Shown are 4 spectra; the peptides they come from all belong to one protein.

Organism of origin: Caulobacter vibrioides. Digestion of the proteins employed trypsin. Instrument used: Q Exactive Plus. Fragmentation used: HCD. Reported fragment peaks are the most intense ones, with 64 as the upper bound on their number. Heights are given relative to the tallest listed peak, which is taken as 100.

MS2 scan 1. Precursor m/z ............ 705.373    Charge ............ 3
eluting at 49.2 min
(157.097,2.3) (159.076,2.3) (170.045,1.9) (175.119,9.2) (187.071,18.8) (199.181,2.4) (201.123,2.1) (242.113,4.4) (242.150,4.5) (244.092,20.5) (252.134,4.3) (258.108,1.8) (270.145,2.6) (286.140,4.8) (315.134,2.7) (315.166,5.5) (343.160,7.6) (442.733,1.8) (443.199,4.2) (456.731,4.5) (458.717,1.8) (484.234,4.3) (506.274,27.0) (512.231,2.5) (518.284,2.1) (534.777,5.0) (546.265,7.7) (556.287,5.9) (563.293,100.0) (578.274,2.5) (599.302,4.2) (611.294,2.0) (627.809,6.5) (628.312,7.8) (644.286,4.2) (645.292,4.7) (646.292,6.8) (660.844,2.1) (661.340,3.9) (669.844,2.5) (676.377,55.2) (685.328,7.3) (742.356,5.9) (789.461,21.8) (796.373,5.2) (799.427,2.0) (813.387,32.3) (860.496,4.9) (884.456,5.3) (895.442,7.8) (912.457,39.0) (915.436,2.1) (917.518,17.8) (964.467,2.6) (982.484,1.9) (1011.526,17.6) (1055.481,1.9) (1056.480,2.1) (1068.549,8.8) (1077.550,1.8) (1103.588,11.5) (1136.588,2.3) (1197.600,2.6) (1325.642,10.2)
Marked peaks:
| m/z | ion |
|---|---|
| 175.119 | y1 |
| 506.274 | y4 |
| 563.293 | y5 |
| 676.377 | y6 |
| 789.461 | y7 |
| 860.496 | y8 |
| 917.518 | y9 |
| 1103.588 | y11 |
| 443.199 | b4 |
| 556.287 | b5 |
| 685.328 | b6 |
| 742.356 | b7 |
| 813.387 | b8 |
| 912.457 | b9 |
| 456.731 | b9++ |
| 1011.526 | b10 |
| 1068.549 | b11 |
| 534.777 | b11++ |
| 1197.600 | b12 |
| 599.302 | b12++ |
| 627.809 | b13++ |
| 1325.642 | b14 |
| 546.265 | y5-NH3 |
| 884.456 | a9 |
| 157.097 | internal-VG |
| 159.076 | internal-EG-CO |
| 187.071 | internal-EG |
| 242.150 | internal-GAL |
| 244.092 | internal-GEG |
| 258.108 | internal-EGA |
| 286.140 | internal-VGE |
| 343.160 | internal-VGEG |
| 628.312 | b13++ 13C |
Leading candidate: AFSHLEGAVVGEGALIGPYAR (confident)

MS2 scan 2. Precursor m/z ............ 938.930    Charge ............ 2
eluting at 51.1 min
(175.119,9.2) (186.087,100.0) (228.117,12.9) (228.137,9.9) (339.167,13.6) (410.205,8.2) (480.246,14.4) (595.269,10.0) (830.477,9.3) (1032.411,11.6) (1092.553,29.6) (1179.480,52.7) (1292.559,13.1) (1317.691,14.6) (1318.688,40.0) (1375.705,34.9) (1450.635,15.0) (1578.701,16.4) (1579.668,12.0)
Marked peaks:
| m/z | ion |
|---|---|
| 480.246 | y4 |
| 595.269 | y5 |
| 1032.411 | y8 |
| 1179.480 | y9 |
| 1292.559 | y10 |
| 1450.635 | y12 |
| 1578.701 | y14 |
| 186.087 | b2 |
| 339.167 | b4-NH3 |
| 410.205 | b5-NH3 |
| 228.137 | internal-NI |
Leading candidate: ANIGAGTIFC[Carbamidomethyl]NYDGFEK (confident)

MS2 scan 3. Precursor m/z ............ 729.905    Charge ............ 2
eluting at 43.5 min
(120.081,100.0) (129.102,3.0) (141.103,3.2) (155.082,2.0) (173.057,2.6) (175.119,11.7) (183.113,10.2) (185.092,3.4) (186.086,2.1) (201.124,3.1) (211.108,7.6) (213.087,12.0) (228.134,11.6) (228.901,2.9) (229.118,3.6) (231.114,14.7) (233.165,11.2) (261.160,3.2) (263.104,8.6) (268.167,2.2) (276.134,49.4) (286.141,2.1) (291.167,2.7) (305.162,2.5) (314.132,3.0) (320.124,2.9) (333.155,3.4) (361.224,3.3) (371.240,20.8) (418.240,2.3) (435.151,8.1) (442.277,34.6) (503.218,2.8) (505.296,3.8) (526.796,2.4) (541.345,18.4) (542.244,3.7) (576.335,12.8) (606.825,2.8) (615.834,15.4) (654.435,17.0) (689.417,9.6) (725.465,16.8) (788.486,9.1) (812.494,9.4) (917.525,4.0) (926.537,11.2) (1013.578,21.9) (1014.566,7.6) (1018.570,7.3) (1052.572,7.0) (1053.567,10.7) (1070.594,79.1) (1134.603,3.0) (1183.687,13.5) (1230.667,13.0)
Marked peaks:
| m/z | ion |
|---|---|
| 175.119 | y1 |
| 371.240 | y3 |
| 442.277 | y4 |
| 541.345 | y5 |
| 654.435 | y6 |
| 725.465 | y7 |
| 812.494 | y8 |
| 926.537 | y9 |
| 1013.578 | y10 |
| 1070.594 | y11 |
| 1183.687 | y12 |
| 276.134 | b3 |
| 1052.572 | y11-H2O |
| 1053.567 | y11-NH3 |
| 526.796 | y11-H2O++ |
| 233.165 | internal-FI-CO |
| 261.160 | internal-FI |
| 268.167 | internal-VAP |
| 120.081 | F immonium |
Leading candidate: GAFIGSNSALVAPVR (confident)

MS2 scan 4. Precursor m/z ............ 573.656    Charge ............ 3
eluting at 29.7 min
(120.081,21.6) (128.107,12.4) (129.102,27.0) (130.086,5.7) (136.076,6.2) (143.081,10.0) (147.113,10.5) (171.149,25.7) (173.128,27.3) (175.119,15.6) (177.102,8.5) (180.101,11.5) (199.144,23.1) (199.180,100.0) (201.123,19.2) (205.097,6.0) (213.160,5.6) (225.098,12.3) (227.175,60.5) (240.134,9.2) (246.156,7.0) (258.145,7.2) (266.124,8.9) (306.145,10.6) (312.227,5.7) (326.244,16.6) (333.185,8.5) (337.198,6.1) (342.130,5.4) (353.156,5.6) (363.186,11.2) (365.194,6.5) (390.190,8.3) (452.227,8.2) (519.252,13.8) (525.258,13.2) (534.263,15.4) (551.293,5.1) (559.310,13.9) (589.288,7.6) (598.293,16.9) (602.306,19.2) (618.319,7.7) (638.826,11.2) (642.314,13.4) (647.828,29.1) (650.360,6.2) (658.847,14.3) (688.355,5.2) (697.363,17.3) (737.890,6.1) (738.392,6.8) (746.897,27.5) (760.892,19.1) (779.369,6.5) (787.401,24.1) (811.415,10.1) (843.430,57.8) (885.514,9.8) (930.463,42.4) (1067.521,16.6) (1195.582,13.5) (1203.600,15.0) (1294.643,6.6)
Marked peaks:
| m/z | ion |
|---|---|
| 175.119 | y1 |
| 246.156 | y2 |
| 333.185 | y3 |
| 519.252 | y5 |
| 618.319 | y6 |
| 843.430 | y8 |
| 930.463 | y9 |
| 1067.521 | y10 |
| 534.263 | y10++ |
| 1195.582 | y12 |
| 598.293 | y12++ |
| 1294.643 | y13 |
| 647.828 | y13++ |
| 697.363 | y14++ |
| 746.897 | y15++ |
| 227.175 | b2 |
| 326.244 | b3 |
| 525.258 | y10-H2O++ |
| 589.288 | y12-H2O++ |
| 638.826 | y13-H2O++ |
| 688.355 | y14-H2O++ |
| 737.890 | y15-H2O++ |
| 199.180 | a2 |
| 171.149 | internal-VV-CO |
| 199.144 | internal-VV |
| 213.160 | internal-IV |
| 225.098 | internal-HS |
| 266.124 | internal-GAH |
| 312.227 | internal-IVV |
| 353.156 | internal-GAHS |
| 365.194 | internal-VGAH |
| 738.392 | y15-H2O++ 13C |
Leading candidate: IIVVVGAHSPQVGESAR (confident)
Further peaks fit a co-eluting peptide: VTGFLGSGSKPMPVSEK (3+), giving y1 147.113, b2 201.123, b3 258.145, y3 363.186, y5 559.310, y7 787.401, y12 1203.600

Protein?
Bifunctional protein GlmU (glmU, B8GYT1).

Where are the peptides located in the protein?
IIVVVGAHSPQVGESAR (57-73), AFSHLEGAVVGEGALIGPYAR (304-324), ANIGAGTIFCNYDGFEK (369-385), GAFIGSNSALVAPVR (393-407).

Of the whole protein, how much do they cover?
70 out of 462 residues (15%).